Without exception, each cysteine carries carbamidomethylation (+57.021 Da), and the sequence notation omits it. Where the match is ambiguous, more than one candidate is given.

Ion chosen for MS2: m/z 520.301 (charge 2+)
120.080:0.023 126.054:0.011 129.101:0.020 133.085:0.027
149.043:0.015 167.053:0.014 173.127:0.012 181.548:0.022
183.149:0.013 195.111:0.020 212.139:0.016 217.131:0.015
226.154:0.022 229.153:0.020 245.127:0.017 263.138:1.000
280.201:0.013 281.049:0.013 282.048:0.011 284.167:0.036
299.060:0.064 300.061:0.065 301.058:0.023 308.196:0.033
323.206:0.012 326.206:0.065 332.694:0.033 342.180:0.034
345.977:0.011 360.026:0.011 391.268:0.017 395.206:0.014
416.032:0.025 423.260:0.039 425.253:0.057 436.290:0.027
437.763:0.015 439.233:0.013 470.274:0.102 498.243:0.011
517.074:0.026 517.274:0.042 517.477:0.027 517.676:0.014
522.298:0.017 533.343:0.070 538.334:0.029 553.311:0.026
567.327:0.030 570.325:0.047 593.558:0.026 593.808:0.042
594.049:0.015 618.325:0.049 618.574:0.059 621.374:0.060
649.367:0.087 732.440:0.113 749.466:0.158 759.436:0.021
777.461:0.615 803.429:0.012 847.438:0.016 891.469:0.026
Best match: KPPFPPIPF 99%
Mods: none; Molecular formula: C55H78N10O10; Theoretical neutral mass: 1038.5902 Da; Share of listed intensity explained: 63%; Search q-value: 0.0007; Source protein: Opiorphin prepropeptide (OPRPN, Q99935); Observed mass: 1038.587 Da; Stretches of unproven order: K1-P2
Matched peaks: y2 = 263.138, b7 = 777.461, a7 = 749.466, b4 = 470.274, internal-PPFPPI = 649.367, y5 = 570.325, b5(2+) = 284.167, internal-PPF = 342.180, internal-PPI = 308.196, b6(2+) = 332.694, b5 = 567.327, imm(F) = 120.080, b2 = 226.154, internal-PP = 195.111, y2-18 = 245.127, b8(2+) = 437.763, internal-PPFP = 439.233, b3 = 323.206

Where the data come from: The material is from Homo sapiens. The sample: material: tear fluid; extract: endogenous peptides (10 kDa filtrate). Proteolytic digestion was not part of the sample preparation. The instrument was Orbitrap Eclipse, and the fragmentation method was HCD.